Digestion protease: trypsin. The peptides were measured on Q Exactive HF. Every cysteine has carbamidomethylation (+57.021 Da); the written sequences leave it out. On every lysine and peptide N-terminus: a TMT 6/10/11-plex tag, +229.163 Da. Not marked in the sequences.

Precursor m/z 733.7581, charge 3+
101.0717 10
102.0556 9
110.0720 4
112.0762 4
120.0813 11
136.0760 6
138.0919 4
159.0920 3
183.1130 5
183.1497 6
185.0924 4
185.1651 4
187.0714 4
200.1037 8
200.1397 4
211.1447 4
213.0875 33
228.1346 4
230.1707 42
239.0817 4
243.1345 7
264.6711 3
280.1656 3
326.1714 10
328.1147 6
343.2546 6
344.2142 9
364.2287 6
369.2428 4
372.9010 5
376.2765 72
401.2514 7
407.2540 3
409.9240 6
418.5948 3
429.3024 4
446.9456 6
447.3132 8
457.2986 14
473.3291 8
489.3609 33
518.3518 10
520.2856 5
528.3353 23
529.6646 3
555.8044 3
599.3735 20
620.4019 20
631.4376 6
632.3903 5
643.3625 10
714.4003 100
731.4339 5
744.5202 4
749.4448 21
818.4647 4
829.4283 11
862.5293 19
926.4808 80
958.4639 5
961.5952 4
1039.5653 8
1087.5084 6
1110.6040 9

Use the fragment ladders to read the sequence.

Neutral mass 2198.252 Da (precursor m/z 733.7581, 3+).

For the y series, read from the C-terminus and start from water plus a proton (19.018):
y1 376.2765: +357.2587 = K(+229.16)
y2 489.3609: +113.0844 = L/I
y3 620.4019: +131.0410 = M
y4 749.4448: +129.0429 = E
y5 862.5293: +113.0845 = L/I
y6 961.5952: +99.0659 = V
Step from the final y ion to the whole peptide (MH+): 1237.66 = an open gap

Starting from a proton (1.007), the b series reads from the N-terminus:
b1 344.2142: +343.2069 = N with the terminal +229.16
b2 457.2986: +113.0844 = L/I
b3 528.3353: +71.0367 = A
b4 599.3735: +71.0382 = A
b5 714.4003: +115.0268 = D
b7 926.4808: +212.0805 = perhaps D + P (order unknown)
b8 1039.5653: +113.0845 = L/I
b9 1110.6040: +71.0387 = A

From b 1110.6040, y 961.5952 and the neutral mass: 128.07 = Q

These steps get as far as NLAAD(212.0805 Da)LAQVLEMLK, leaving the gaps open. Read L as L or I.

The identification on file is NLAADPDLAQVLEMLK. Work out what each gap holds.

- PD: calculated 212.080, observed 212.0805
Calculated mass 2198.239 Da; observed 2198.252 Da.

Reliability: almost certain
Ion assignments:
mz,ion
714.4003,b5
926.4808,b7
376.2765,y1
230.1707,intact tag
489.3609,y2
213.0875,internal-DP
528.3353,b3
749.4448,y4
620.4019,y3
599.3735,b4
862.5293,y5
457.2986,b2
326.1714,internal-PDL
101.0717,immonium Q
1110.6040,b9
344.2142,b1
102.0556,immonium E
1039.5653,b8
200.1037,internal-AQ
243.1345,internal-LE
328.1147,internal-DPD
731.4339,y4-H2O
228.1346,internal-QV
187.0714,internal-AD
429.3024,a2
185.0924,internal-DP-CO
200.1397,internal-QV-CO
961.5952,y6
Likely interfering peptide: LANDADEELNSCSAVAWLILAAK (4+), giving y2 447.3132, y3 518.3518, y4 631.4376, b4 643.3625, y5 744.5202, b6 829.4283, b7 958.4639, b8 1087.5084